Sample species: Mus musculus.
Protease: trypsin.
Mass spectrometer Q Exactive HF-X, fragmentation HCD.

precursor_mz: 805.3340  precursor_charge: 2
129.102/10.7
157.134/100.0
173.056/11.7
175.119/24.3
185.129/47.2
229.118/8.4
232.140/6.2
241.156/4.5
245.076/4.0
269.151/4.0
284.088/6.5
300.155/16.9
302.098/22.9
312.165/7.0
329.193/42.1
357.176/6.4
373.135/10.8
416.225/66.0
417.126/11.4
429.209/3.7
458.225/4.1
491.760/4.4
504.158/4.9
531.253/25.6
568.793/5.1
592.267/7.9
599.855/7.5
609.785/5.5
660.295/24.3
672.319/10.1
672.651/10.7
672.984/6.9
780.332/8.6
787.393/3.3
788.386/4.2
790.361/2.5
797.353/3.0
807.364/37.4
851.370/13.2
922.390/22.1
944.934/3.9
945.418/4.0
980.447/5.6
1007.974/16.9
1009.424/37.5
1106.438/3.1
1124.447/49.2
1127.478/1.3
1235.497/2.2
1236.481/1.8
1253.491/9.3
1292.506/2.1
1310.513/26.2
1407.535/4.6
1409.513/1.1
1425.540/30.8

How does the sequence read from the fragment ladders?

The precursor at m/z 805.3340 with charge 2+ has a neutral mass of 1608.653 Da.

y ladder from the C-terminus, baseline water + proton = 19.018:
y1 175.119: +156.101 = R
y2 232.140: +57.021 = G
y3 329.193: +97.053 = P
y4 416.225: +87.032 = S
y5 531.253: +115.028 = D
y6 660.295: +129.042 = E
y7 807.364: +147.069 = F
y8 922.390: +115.026 = D
y9 1009.424: +87.034 = S
y10 1124.447: +115.023 = D
y11 1253.491: +129.044 = E
y12 1310.513: +57.022 = G
y13 1425.540: +115.027 = D
Spacing between the final y ion and MH+: 184.12 = a gap that may be A + L/I (this step gives no order)

Reading the b ions from the N-terminus, with a proton (1.007) as the start:
b2 185.129: +184.122 = a gap that may be A + L/I (this step gives no order)
b3 300.155: +115.026 = D
b4 357.176: +57.021 = G

Together the steps give [184.122 Da]DGEDSDFEDSPGR, with each open stretch written as its mass.

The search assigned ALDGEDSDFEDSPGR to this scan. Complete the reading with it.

Gap 184.122 -> AL (184.121)
Total: 1608.654 Da calculated, 1608.653 Da from the precursor.

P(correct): 0.99
Interpreted peaks: y1 at 175.119 | y2 at 232.140 | y3 at 329.193 | y4 at 416.225 | y5 at 531.253 | y6 at 660.295 | y7 at 807.364 | y8 at 922.390 | y9 at 1009.424 | y10 at 1124.447 | y11 at 1253.491 | y12 at 1310.513 | y13 at 1425.540 | b2 at 185.129 | b3 at 300.155 | b4 at 357.176 | y3-NH3 at 312.165 | y10-H2O at 1106.438 | y12-H2O at 1292.506 | y13-H2O at 1407.535 | a2 at 157.134 | internal DG at 173.056 | internal LD at 229.118 | internal ED at 245.076 | internal DGE-H2O at 284.088 | internal DGE at 302.098 | internal DGED at 417.126